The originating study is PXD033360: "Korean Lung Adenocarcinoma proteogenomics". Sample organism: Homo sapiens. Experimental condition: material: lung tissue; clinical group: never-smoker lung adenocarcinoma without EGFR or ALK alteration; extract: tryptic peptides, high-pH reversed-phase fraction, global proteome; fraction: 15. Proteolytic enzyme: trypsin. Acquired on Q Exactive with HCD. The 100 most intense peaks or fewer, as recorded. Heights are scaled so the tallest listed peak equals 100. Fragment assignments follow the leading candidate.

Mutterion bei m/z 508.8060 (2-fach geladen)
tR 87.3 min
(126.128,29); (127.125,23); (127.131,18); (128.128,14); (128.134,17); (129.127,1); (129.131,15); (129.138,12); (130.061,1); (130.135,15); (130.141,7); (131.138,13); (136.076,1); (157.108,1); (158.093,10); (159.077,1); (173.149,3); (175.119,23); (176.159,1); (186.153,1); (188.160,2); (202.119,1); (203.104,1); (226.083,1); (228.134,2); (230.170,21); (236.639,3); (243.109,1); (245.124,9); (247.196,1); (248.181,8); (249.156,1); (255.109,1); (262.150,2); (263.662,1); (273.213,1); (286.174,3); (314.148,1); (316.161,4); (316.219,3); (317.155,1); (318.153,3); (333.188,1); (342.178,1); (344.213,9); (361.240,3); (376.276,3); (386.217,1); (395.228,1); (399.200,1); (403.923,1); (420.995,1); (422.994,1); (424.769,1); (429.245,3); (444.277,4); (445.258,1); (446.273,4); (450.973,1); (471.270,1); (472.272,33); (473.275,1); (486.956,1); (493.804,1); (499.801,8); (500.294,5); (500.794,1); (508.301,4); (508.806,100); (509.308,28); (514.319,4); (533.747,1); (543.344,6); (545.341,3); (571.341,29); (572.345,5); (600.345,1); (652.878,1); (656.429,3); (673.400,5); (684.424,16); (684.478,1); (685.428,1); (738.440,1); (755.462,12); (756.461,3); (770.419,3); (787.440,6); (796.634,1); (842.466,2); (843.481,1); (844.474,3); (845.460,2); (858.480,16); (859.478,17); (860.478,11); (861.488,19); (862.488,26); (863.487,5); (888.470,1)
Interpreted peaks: 175.12 y1 +R | 262.15 y2 +S | 333.19 y3 +A | 446.27 y4 +L | 545.34 y5 +V | 673.40 y6 +Q | 344.21 b1 +[TMT6plex]-N | 472.27 b2 +Q | 571.34 b3 +V | 684.42 b4 +L | 755.46 b5 +A | 157.11 y1-18 | 158.09 y1-17 | 245.12 y2-17 | 316.16 y3-17 | 429.25 y4-17 | 738.44 b5-17 | 316.22 a1 | 444.28 a2 | 543.34 a3 | 656.43 a4 | 499.80 parent-18^2 | 500.29 parent-17^2 | 508.81 parent^2 | 159.08 AS internal | 228.13 QV internal | 230.17 whole tag | 126.13 reporter | 127.13 reporter | 127.13 reporter | 128.13 reporter | 128.13 reporter | 129.13 reporter | 129.13 reporter | 129.14 reporter | 130.14 reporter | 130.14 reporter | 131.14 reporter | 473.28 b2 isotope | 500.79 parent-17^2 isotope | 509.31 parent^2 isotope | 572.35 b3 isotope | 685.43 b4 isotope | 756.46 b5 isotope
Possible peptides:
* [TMT6plex]-NQVLASR (99%)
Modified residues: a TMT 6/10/11-plex tag on the N-terminus
Molecular formula: C40[13C]4H78N13[15N]O13
Calculated mass: 1015.5977 Da
Share of listed intensity explained: 75%
Backbone bonds with an ion: 6 of 6
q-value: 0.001
Protein's organism: Homo sapiens
Observed mass: 1015.597 Da
Termini: one end was not made by the enzyme